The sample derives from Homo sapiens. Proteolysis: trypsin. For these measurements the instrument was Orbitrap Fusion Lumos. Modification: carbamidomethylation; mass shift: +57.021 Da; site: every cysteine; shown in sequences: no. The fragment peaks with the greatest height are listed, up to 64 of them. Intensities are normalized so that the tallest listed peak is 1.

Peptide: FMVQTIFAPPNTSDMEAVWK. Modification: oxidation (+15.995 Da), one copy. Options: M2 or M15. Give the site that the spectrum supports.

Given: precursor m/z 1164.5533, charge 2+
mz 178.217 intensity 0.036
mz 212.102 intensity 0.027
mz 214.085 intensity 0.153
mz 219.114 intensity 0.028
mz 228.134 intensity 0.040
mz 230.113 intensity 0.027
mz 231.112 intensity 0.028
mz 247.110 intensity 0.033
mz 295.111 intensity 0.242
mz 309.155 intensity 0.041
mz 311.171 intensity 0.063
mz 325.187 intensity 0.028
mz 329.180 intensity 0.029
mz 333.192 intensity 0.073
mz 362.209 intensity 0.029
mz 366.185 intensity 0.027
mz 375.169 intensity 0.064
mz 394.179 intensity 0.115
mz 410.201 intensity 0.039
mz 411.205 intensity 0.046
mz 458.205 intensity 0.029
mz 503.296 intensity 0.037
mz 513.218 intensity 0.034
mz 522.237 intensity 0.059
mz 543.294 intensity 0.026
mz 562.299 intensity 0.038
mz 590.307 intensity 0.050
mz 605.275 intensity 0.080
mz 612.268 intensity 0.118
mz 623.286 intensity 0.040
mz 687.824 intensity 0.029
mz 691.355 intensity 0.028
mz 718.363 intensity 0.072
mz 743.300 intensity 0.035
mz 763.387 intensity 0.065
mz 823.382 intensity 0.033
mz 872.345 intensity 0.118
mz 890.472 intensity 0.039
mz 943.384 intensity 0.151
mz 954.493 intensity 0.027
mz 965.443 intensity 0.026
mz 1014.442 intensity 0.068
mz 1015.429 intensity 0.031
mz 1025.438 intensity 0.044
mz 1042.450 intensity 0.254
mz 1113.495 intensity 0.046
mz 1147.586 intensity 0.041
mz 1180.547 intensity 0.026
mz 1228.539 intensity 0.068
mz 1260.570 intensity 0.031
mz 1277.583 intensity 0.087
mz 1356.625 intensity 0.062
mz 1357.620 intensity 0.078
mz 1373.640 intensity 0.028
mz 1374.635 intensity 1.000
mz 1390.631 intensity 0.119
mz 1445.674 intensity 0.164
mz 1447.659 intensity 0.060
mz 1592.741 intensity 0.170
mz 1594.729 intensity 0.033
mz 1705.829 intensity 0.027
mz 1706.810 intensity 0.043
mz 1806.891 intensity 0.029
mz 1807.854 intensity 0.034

The modified residue is M2: FM(ox)VQTIFAPPNTSDMEAVWK. b2 at 295.111, y12 at 1374.635 and y14 at 1592.741 can be explained by M2 but not by M15.

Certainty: very strong, 99%
Peak labels:
internal PN: 212.10
internal FA: 219.11
internal VQ: 228.13
internal QT: 230.11
b2-64: 231.11
internal M(ox)V: 247.11
b2: 295.11
internal PPN: 309.16
internal VQT-18: 311.17
internal VQT: 329.18
y2: 333.19
internal TIF: 362.21
a3: 366.19
internal M(ox)VQ: 375.17
b3: 394.18
internal PPNT: 410.20
y4: 503.30
b4: 522.24
b5-18: 605.28
b5: 623.29
y12^2+: 687.82
b6-18: 718.36
y6: 763.39
b8-64: 890.47
y8: 965.44
y11-17: 1260.57
y11: 1277.58
y12-18: 1356.63
y12-17: 1357.62
y12: 1374.64
y13: 1445.67
y14: 1592.74
y15: 1705.83
y16: 1806.89